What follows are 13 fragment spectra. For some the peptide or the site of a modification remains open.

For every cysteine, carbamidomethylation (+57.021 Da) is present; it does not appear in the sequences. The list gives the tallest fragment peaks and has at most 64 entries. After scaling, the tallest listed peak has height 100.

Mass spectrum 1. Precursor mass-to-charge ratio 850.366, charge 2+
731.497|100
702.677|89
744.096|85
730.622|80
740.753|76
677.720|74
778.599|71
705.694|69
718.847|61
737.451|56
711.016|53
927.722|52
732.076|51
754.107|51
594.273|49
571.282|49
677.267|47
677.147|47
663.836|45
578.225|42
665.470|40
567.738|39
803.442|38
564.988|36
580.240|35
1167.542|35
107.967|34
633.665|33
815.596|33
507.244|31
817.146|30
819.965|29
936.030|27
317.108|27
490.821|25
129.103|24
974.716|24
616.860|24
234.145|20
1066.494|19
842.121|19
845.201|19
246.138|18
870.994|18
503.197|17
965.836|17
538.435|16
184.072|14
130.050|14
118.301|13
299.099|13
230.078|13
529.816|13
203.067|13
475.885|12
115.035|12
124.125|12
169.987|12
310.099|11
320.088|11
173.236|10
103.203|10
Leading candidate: SNDSETSSVAQSGSESK (highly likely, 90%)
Molecular formula: C64H106N20O34
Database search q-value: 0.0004
Order not shown by the fragments: S1-D3, S4-E5, S7-Q11, G13-E15, S16-K17
Interpreted peaks: 129.10 y1-H2O, 184.07 b2-H2O, 234.15 y2, 299.10 b3-H2O, 317.11 b3, 507.24 y5, 594.27 y6, 1066.49 y11, 1167.54 y12

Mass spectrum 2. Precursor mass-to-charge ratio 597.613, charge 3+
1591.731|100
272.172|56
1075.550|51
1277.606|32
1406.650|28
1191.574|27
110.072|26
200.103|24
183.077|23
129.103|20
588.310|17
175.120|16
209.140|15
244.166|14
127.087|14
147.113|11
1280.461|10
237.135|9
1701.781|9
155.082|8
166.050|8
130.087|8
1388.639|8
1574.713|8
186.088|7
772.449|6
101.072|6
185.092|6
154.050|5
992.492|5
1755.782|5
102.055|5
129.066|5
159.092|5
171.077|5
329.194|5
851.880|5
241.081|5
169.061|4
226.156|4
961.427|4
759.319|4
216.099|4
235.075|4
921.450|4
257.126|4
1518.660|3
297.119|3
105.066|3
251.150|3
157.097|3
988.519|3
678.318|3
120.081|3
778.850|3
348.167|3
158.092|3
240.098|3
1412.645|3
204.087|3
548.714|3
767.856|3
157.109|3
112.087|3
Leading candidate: AQGQESDSSETSVRGPR (almost certain, 99%)
Molecular formula: C69H115N25O31
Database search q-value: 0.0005
Order not shown by the fragments: A1-Q2, S6-D7, S9-E10, T11-R14
Interpreted peaks: 101.07 imm. Q, 102.06 imm. E, 112.09 imm. R-NH3, 127.09 internal GP-CO, 155.08 internal GP, 157.11 y1-H2O, 158.09 y1-NH3, 175.12 y1, 183.08 b2-NH3, 186.09 internal QG, 200.10 b2, 240.10 b3-NH3, 257.13 b3, 272.17 y2, 329.19 y3, 767.86 y14++, 772.45 y7, 851.88 y16-NH3++, 988.52 y9, 1075.55 y10, 1277.61 y12, 1388.64 y13-H2O, 1406.65 y13, 1574.71 y15-NH3, 1591.73 y15, 1701.78 y16-H2O

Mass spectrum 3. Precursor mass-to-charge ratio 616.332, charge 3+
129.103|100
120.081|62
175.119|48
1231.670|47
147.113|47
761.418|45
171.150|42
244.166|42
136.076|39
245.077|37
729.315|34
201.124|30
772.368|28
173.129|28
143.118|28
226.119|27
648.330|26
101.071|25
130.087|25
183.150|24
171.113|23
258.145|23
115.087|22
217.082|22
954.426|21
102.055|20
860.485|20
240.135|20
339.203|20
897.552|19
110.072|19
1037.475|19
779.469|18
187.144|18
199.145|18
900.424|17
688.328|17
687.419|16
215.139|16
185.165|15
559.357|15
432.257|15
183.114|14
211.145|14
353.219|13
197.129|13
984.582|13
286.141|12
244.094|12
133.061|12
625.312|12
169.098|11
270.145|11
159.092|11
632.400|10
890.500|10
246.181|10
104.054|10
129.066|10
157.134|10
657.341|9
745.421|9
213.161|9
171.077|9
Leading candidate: DQAREEPQLFSTVVVK as its M+1 isotope (highly likely, 85%); alternatively anything else (less likely, 15%)
Molecular formula: C81H132N22O27
Order not shown by the fragments: D1-Q2, A3-E6, P7-Q8, S11-V13
Interpreted peaks: 101.07 imm. Q, 102.06 imm. E, 120.08 imm. F, 129.10 y1-H2O, 130.09 y1-NH3, 147.11 y1, 173.13 y3++, 244.09 b2, 246.18 y2, 632.40 y6, 729.32 b6, 779.47 y7, 954.43 b8

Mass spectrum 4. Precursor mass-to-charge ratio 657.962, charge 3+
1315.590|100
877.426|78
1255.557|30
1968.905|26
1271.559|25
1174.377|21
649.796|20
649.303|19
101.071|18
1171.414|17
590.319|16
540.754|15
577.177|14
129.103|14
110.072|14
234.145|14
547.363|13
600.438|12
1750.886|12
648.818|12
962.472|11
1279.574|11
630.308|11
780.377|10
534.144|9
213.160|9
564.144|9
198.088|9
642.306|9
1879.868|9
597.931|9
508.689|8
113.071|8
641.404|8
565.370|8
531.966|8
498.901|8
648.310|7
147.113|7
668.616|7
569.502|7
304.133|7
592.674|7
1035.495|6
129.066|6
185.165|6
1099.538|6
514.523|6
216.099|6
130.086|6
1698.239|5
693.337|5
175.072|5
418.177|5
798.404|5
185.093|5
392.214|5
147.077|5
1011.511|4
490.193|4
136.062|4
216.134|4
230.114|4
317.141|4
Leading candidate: SSQGSSSSTQSAPSETASASK (highly likely, 90%)
Molecular formula: C75H126N24O38
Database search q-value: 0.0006
Order not shown by the fragments: Q3-Q10, S11-A12, E15-A17, S18-A19
Interpreted peaks: 101.07 imm. Q, 129.10 y1-H2O, 130.09 y1-NH3, 147.08 a2, 147.11 y1, 175.07 b2, 216.13 y2-H2O, 234.15 y2, 392.21 y4, 693.34 y7, 780.38 y8, 877.43 y9, 1035.50 y11

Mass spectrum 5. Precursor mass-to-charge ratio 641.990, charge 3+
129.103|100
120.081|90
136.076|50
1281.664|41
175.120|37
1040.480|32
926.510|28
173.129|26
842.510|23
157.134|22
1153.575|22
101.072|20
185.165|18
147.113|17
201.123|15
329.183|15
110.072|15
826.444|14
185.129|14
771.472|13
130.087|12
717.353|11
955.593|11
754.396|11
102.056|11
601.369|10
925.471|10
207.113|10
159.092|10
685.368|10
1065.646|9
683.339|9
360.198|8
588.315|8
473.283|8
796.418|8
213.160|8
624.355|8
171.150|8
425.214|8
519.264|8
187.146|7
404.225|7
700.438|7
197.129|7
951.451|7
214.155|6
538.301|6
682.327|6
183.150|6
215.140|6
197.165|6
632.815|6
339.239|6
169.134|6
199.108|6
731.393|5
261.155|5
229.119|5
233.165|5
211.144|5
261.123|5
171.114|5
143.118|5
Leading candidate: AIIRENEFSFEDNAIR (highly likely, 90%)
Molecular formula: C84H130N24O28
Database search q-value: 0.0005
Order not shown by the fragments: A1-I2, I3-E7, S9-F10, N13-I15
Interpreted peaks: 102.06 imm. E, 120.08 imm. F, 157.13 a2, 175.12 y1, 185.13 b2, 473.28 y4, 588.32 y5, 717.35 y6, 826.44 b7, 951.45 y8

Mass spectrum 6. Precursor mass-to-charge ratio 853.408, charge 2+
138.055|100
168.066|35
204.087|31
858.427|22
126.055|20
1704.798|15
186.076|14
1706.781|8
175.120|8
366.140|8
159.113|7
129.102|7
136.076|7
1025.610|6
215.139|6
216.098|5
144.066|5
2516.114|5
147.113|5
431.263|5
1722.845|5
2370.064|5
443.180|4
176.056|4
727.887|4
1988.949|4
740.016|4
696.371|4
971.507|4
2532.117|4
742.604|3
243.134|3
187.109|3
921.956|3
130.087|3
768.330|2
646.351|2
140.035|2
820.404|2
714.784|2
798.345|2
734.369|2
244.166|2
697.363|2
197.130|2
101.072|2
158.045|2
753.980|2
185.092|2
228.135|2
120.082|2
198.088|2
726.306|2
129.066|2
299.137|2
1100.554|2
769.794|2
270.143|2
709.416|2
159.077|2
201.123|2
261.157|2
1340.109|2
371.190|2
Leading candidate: ASTNTMELPDTNGAGVK (highly likely, 90%)
Molecular formula: C69H116N20O28S
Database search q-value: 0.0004
Order not shown by the fragments: A1-S2, T3-M6, P9-D10, T11-N12, G13-V16
Interpreted peaks: 129.10 y1-H2O, 130.09 y1-NH3, 147.11 y1, 159.08 b2, 431.26 y5, 646.35 y7, 858.43 y9, 971.51 y10, 1100.55 y11

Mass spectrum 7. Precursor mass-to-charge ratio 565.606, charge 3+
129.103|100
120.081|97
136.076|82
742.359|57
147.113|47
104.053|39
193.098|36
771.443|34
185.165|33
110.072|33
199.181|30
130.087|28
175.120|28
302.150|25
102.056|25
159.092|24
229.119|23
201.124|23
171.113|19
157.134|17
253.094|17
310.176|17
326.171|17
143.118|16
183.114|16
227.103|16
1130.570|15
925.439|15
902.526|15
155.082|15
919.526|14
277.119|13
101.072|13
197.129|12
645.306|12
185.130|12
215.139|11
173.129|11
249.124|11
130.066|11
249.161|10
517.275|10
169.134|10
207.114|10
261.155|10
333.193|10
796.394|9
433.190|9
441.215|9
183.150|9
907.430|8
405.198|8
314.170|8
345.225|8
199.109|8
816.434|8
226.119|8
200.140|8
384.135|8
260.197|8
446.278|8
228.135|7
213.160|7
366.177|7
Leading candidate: LLDHMQNTPGFMYK (highly likely, 90%)
Molecular formula: C76H115N19O21S2
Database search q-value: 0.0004
Order not shown by the fragments: L1-T8, G10-F11
Interpreted peaks: 101.07 imm. Q, 104.05 imm. M, 110.07 imm. H, 120.08 imm. F, 129.10 y1-H2O, 130.09 y1-NH3, 136.08 imm. Y, 147.11 y1, 199.18 a2, 302.15 internal PGF, 310.18 y2, 366.18 internal LDH, 384.14 internal DHM, 433.19 internal PGFM, 441.22 y3, 645.31 y5, 742.36 y6

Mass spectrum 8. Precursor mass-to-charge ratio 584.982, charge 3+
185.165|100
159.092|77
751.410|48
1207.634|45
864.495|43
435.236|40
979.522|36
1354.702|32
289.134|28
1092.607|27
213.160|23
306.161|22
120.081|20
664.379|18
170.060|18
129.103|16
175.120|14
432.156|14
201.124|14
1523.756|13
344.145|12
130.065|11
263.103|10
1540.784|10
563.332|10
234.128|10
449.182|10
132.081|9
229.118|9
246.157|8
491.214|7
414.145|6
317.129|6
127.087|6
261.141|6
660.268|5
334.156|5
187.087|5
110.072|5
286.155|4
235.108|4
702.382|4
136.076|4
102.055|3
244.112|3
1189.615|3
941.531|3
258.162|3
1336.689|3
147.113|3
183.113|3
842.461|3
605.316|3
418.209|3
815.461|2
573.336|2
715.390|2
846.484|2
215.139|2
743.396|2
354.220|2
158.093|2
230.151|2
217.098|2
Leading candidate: LVWFDLDLSTKPYR (almost certain, 99%)
Molecular formula: C84H125N19O22
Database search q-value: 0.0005
Order not shown by the fragments: L1-V2, P12-Y13
Interpreted peaks: 120.08 imm. F, 136.08 imm. Y, 158.09 y1-NH3, 159.09 imm. W, 175.12 y1, 183.11 internal LS-H2O, 185.17 a2, 201.12 internal LS, 213.16 b2, 229.12 internal DL, 230.15 internal TK, 235.11 internal FD-CO, 258.16 internal VW-CO, 263.10 internal FD, 286.16 internal VW, 306.16 internal WF-CO, 334.16 internal WF, 344.15 internal DLD, 418.21 y3-NH3, 435.24 y3, 449.18 internal WFD, 491.21 internal FDLD, 563.33 y4, 664.38 y5, 751.41 y6, 846.48 y7-H2O, 864.50 y7, 979.52 y8, 1092.61 y9, 1189.62 y10-H2O, 1207.63 y10, 1336.69 y11-H2O, 1354.70 y11, 1523.76 y12-NH3, 1540.78 y12

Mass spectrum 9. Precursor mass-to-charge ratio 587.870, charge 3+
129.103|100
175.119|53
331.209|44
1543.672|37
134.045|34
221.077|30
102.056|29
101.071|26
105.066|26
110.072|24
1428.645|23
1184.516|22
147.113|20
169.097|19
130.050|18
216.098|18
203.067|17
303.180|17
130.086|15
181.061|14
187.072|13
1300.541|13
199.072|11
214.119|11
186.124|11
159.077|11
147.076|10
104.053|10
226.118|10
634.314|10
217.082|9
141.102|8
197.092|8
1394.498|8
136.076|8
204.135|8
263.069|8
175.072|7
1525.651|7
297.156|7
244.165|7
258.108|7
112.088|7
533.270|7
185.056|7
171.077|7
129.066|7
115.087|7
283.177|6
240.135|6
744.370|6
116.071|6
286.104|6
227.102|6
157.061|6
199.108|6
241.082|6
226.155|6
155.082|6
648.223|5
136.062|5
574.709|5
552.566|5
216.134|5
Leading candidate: VNGDDHHEEDM[Oxidation]DMSD (about even, 50%); alternatively VNGDDHHEEDMDM[Oxidation]SD (about even, 40%)
Localization is not certain.
Interpreted peaks under the best match: 102.06 imm. E, 104.05 imm. M, 110.07 imm. H, 134.05 y1, 186.12 a2, 197.09 b2-NH3, 203.07 y2-H2O, 214.12 b2, 221.08 y2, 574.71 b10++

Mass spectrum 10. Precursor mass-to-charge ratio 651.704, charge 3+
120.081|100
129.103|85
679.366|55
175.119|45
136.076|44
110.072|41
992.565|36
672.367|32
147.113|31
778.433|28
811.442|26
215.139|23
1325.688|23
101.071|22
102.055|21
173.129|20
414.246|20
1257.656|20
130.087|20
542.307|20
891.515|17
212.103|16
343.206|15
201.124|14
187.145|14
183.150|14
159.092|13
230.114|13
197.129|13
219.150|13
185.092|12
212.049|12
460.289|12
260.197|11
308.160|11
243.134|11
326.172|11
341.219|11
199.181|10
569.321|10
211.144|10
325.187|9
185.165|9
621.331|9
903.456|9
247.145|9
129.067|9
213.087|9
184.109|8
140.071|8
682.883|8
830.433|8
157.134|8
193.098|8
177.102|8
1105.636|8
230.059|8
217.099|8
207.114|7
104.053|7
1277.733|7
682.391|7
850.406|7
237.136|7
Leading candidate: QTLVFSATLTLVHQAPAR (almost certain, 99%)
Molecular formula: C88H145N25O25
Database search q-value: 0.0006
Order not shown by the fragments: Q1-T2, L3-F5, A7-T8, P16-A17
Interpreted peaks: 101.07 a1, 110.07 imm. H, 120.08 imm. F, 175.12 y1, 187.15 internal TL-CO, 197.13 internal TL-H2O, 212.10 b2-H2O, 213.09 b2-NH3, 215.14 internal TL, 219.15 internal VF-CO, 230.11 b2, 237.14 internal VH, 247.15 internal VF, 325.19 b3-H2O, 326.17 b3-NH3, 343.21 y3, 414.25 y4, 542.31 y5, 679.37 y6, 682.88 y13++, 778.43 y7, 830.43 b8-H2O, 891.52 y8, 992.57 y9, 1105.64 y10, 1277.73 y12

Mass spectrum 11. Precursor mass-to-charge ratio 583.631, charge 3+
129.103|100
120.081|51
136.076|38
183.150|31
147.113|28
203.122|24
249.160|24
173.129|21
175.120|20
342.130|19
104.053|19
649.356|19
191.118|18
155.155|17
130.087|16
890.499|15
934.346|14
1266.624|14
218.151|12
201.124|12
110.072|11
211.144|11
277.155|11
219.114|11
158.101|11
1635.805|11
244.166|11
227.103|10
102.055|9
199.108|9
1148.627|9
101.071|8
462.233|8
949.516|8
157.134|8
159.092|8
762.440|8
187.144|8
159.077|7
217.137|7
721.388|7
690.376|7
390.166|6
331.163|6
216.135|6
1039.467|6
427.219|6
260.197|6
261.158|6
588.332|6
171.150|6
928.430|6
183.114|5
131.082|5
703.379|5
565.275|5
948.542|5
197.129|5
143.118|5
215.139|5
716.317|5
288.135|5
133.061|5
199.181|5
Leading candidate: ISAMKEEKEQLSAER (highly likely, 90%)
Molecular formula: C72H125N21O27S
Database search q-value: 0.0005
Order not shown by the fragments: A3-E9, Q10-L11, S12-E14
Interpreted peaks: 101.07 imm. Q, 102.06 imm. E, 104.05 imm. M, 173.13 a2, 175.12 y1, 183.11 b2-H2O, 201.12 b2, 244.17 a3, 462.23 y4, 703.38 y6, 1635.81 y14

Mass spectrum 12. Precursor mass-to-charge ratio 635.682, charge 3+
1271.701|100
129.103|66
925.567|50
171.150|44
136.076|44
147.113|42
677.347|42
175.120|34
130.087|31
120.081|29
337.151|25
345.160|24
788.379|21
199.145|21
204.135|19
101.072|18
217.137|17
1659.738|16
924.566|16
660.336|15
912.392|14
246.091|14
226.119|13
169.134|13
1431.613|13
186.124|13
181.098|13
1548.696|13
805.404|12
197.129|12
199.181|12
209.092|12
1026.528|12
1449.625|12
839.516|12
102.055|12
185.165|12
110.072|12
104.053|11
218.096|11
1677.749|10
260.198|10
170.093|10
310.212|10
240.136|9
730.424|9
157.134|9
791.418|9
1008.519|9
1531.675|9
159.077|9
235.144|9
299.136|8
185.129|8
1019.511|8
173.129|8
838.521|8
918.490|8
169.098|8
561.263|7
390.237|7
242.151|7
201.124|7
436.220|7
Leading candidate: VVSAGTYPVLIQGETSVGK (highly likely, 90%)
Molecular formula: C85H141N21O28
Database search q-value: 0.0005
Order not shown by the fragments: S3-L10, G13-T15, S16-V17
Interpreted peaks: 101.07 imm. Q, 102.06 imm. E, 129.10 y1-H2O, 130.09 y1-NH3, 136.08 imm. Y, 147.11 y1, 171.15 a2, 186.12 y2-H2O, 199.15 b2, 204.14 y2, 310.21 internal PVL, 390.24 y4, 660.34 b7-H2O, 677.35 y7, 788.38 y8-NH3, 805.40 y8, 918.49 y9

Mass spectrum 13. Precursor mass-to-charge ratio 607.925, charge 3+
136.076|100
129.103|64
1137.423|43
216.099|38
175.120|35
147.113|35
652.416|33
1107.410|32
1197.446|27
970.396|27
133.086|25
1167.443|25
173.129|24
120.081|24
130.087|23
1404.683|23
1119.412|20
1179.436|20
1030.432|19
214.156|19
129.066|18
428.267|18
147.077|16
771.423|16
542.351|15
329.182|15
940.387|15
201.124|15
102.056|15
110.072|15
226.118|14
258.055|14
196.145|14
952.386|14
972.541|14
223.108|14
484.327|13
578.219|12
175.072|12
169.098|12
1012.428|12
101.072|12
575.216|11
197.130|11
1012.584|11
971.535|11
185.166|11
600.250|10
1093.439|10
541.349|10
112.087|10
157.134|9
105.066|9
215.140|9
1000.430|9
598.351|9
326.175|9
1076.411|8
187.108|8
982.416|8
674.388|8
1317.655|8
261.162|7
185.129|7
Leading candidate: KADEQMESM[Oxidation]TYSTER (about even, 40%); alternatively KADEQM[Oxidation]ESMTYSTER (less likely, 20%); alternatively GDDDDEDTERELREK (less likely, 10%); alternatively anything else (less likely, 30%)
Interpreted peaks under the best match: 101.07 imm. Q, 102.06 imm. E, 112.09 imm. R-NH3, 136.08 imm. Y, 175.12 y1, 1167.44 b10

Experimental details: Sample source (organism): Homo sapiens. The study maps chromatin-bound STAG1 (SA1) interaction partners in HCT116 cells with and without acute auxin-induced RAD21 (cohesin) degradation. SA1 immunoprecipitations from untreated, auxin-treated, control siRNA and SA1 siRNA cells, plus IgG mock pulldowns, were compared by label-free quantification in three biological replicates. Proteins were proteolysed with trypsin. What were the spectra measured on? Q Exactive. Multiply charged fragments may be listed at their singly charged m/z, since the data were charge-deconvoluted.